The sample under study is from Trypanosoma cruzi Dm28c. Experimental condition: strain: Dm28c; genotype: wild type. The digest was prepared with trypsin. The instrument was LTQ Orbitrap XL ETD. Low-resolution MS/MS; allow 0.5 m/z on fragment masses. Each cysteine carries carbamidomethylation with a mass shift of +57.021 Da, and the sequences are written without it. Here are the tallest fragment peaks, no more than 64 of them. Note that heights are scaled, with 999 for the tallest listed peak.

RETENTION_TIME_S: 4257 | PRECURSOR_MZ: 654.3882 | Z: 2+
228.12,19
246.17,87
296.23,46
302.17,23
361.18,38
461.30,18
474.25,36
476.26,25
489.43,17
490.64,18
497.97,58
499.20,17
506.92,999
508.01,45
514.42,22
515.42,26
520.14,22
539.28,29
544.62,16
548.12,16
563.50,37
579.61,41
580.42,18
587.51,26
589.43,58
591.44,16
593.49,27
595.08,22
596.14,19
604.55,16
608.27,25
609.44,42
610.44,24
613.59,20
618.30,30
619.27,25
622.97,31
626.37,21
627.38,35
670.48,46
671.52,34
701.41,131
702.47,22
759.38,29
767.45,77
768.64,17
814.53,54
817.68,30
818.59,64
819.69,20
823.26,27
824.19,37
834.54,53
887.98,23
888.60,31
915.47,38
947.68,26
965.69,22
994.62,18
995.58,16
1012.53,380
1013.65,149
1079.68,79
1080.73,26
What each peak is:
246.17 → y2+ +AR
361.18 → y3+ +D
474.25 → y4+ +L
587.51 → y5+ +I
701.41 → y6+ +N
814.53 → y7+ +I
915.47 → y8+ +T
1012.53 → y9+ +P
506.92 → y9++
296.23 → b3+ +(+26)-VGI
834.54 → b8+
947.68 → b9+ +L
994.62 → y9-H2O+
476.26 → b5-H2O+
589.43 → b6-H2O+
702.47 → y6+ M+1
1013.65 → y9+ M+1
Call: (+26)-VGIPTINILDAR
Confidence: strong, 85%
Next best: anything else - very weak, 15%
Calculated mass: 1306.7609 Da; Share of listed intensity explained: 61%; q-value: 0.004; Organism: Trypanosoma cruzi; Measured neutral mass: 1306.762 Da; Order not shown by the fragments: V1-I3, A11-R12